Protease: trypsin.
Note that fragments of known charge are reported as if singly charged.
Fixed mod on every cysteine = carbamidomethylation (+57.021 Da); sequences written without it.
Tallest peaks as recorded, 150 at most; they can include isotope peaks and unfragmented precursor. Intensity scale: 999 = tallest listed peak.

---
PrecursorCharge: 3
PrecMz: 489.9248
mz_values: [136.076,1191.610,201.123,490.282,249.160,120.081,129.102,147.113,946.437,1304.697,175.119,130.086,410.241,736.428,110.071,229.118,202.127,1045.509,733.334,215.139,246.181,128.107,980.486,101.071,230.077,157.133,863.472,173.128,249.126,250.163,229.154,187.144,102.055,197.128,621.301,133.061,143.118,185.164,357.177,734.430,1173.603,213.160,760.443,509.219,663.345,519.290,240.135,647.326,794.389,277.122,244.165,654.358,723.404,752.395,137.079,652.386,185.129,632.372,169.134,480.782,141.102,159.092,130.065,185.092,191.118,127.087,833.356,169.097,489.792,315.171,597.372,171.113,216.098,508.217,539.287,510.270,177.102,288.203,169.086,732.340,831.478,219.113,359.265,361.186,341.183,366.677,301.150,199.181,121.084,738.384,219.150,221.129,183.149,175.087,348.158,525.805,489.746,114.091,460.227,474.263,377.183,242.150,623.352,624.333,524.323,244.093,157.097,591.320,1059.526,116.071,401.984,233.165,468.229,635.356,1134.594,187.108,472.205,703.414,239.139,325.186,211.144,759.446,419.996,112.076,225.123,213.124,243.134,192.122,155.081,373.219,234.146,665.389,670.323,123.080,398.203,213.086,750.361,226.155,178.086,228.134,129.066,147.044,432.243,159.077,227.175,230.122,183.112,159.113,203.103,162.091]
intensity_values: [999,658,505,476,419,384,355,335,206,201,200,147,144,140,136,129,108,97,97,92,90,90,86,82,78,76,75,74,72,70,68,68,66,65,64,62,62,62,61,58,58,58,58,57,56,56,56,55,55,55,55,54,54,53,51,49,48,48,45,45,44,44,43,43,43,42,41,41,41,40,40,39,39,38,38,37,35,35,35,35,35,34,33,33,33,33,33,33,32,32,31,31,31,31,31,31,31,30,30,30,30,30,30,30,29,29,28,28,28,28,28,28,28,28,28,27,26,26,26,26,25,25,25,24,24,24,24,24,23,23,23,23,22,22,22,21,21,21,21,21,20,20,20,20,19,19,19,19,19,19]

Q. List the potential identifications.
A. YLGGDVEHTHLVK
How sure: 99%

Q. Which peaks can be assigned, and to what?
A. 102.055 is immonium E; 110.071 is immonium H; 129.102 is y1-H2O; 130.086 is y1-NH3; 136.076 is immonium Y; 137.079 is immonium Y 13C; 147.113 is y1; 228.134 is LGG internal; 229.154 is y2-NH3; 230.077 is GGD internal; 246.181 is y2; 249.160 is a2; 250.163 is a2 13C; 359.265 is y3; 432.243 is y7^2; 539.287 is y9^2; 597.372 is y5; 734.430 is y6; 863.472 is y7; 1134.594 is y10; 1173.603 is y11-H2O; 1191.610 is y11; 1304.697 is y12